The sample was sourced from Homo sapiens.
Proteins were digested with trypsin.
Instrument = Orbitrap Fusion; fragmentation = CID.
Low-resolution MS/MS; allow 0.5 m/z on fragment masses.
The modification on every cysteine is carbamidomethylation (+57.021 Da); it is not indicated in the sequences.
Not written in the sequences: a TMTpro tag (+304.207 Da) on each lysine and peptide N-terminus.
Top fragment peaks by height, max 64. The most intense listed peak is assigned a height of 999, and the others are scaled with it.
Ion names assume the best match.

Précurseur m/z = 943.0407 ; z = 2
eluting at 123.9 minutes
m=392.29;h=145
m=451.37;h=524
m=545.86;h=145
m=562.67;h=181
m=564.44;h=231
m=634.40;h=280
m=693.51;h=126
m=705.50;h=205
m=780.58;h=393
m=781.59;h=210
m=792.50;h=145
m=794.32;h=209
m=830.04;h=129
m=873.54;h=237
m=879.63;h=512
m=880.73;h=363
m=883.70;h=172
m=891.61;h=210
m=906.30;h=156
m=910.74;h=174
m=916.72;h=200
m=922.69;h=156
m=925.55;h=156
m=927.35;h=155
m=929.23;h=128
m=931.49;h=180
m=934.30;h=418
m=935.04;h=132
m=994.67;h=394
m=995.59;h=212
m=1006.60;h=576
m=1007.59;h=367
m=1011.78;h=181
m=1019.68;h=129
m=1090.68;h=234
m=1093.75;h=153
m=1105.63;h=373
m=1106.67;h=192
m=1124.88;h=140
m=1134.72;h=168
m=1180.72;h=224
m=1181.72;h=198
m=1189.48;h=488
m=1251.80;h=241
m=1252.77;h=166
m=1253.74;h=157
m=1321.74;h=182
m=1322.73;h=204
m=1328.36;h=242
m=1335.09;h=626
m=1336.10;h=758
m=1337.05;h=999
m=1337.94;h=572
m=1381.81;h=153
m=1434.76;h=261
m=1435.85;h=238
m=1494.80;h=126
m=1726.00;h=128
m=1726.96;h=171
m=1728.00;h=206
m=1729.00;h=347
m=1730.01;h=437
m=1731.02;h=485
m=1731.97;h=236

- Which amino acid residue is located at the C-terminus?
  That is lysine (K).

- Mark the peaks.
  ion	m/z
y1	451.37
y2	564.44
y3	693.51
y4	780.58
y5	879.63
y6	994.67
y7	1093.75
y8	1180.72
y9	1251.80
b1	392.29
b3	634.40
b4	705.50
b5	792.50
b6	891.61
b7	1006.60
b8	1105.63
b10	1321.74
b11	1434.76
b6-H2O	873.54
precursor-H2O++	934.30
y4 isotope	781.59
y5 isotope	880.73
y6 isotope	995.59
b7 isotope	1007.59
b8 isotope	1106.67
y8 isotope	1181.72
y9 isotope	1252.77
b11 isotope	1435.85

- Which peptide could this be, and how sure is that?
  #1 SIEASVDVSELK	0.99

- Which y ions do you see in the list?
  y1, y2, y3, y4, y5, y6, y7, y8 and y9.

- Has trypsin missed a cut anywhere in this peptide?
  No, none.

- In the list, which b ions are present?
  b1, b3, b4, b5, b6, b7, b8, b10 and b11.